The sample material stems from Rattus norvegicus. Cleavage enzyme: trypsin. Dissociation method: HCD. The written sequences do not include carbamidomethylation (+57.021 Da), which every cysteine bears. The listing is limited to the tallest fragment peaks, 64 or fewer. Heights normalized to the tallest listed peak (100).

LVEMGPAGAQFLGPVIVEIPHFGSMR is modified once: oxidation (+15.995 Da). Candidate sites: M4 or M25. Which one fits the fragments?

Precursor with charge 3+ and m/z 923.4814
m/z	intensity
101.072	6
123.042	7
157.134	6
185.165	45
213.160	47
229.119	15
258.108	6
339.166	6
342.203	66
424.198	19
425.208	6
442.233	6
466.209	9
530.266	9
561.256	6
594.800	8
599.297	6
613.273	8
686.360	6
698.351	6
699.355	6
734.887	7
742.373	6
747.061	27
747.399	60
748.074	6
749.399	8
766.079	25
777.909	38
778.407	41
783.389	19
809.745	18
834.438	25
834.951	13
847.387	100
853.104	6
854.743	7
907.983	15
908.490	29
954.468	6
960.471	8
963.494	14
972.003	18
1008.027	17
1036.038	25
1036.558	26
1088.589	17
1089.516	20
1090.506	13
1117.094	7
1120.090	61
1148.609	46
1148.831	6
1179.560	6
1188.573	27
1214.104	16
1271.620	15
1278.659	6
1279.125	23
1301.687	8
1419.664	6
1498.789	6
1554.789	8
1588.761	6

The site is M25, that is, LVEMGPAGAQFLGPVIVEIPHFGSM[+15.9949]R. The fragment evidence, y7 at 847.387, y21(2+) at 1120.090 and y22(2+) at 1148.609, agrees with M25 but not with M4.

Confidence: 99%
Matched peaks:
- 101.072: immonium Q
- 185.165: a2
- 213.160: b2
- 229.119: internal VE
- 342.203: b3
- 424.198: y7(2+)
- 466.209: y4
- 530.266: b5
- 594.800: y10(2+)
- 613.273: y5
- 698.351: b7
- 749.399: y13(2+)
- 777.909: y14(2+)
- 778.407: y14(2+) isotope
- 783.389: y7-64
- 809.745: y23(3+)
- 834.438: y15(2+)
- 847.387: y7
- 907.983: y16(2+)
- 908.490: y16(2+) isotope
- 954.468: b10
- 960.471: y8
- 963.494: y17-17(2+)
- 972.003: y17(2+)
- 1036.038: y19(2+)
- 1089.516: y9
- 1120.090: y21(2+)
- 1148.609: y22(2+)
- 1188.573: y10
- 1214.104: y23(2+)
- 1271.620: b13
- 1278.659: y24(2+)
- 1301.687: y11
- 1554.789: y14